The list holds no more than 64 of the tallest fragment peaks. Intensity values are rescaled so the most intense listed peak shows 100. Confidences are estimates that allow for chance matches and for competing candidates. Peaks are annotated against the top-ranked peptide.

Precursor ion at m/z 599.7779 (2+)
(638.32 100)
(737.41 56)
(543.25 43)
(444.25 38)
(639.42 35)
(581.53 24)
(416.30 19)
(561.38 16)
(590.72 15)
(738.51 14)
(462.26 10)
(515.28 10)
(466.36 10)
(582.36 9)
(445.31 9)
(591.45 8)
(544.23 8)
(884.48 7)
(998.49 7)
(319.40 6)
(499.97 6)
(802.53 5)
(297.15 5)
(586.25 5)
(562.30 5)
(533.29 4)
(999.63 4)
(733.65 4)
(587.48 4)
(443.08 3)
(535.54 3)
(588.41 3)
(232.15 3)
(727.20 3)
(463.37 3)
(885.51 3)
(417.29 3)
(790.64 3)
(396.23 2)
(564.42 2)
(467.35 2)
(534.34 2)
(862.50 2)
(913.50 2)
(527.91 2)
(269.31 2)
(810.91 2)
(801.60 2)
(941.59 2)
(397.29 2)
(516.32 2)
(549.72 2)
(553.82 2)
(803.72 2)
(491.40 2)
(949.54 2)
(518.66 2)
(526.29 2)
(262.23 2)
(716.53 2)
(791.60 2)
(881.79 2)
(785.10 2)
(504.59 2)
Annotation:
y2	232.15
y4	466.36
y6	638.32
y7	737.41
y8	884.48
y9	941.59
y10	998.49
b5	462.26
b6	561.38
b4-H2O	297.15
b5-H2O	444.25
b6-H2O	543.25
b9-H2O	862.50
b10-H2O	949.54
a6	533.29
precursor-H2O++	590.72
b5-H2O isotope	445.31
b5 isotope	463.37
y4 isotope	467.35
b6-H2O isotope	544.23
b6 isotope	562.30
y6 isotope	639.42
y7 isotope	738.51
y8 isotope	885.51
y10 isotope	999.63
Rank 1: EAGGFVGDFSGR - 99%
Modified residues: none; Chemical formula: C52H75N15O18; Bonds covered: 7 of 11; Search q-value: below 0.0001; Residues whose order the peaks leave open: E1-A2, G7-D8, F9-S10, G11-R12

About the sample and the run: The study's record names Bathymodiolus thermophilus and Bathymodiolus azoricus. Experimental condition: material: gill tissue. The peptides come from proteins digested with trypsin. Expect fragment mass errors of up to 0.5 m/z.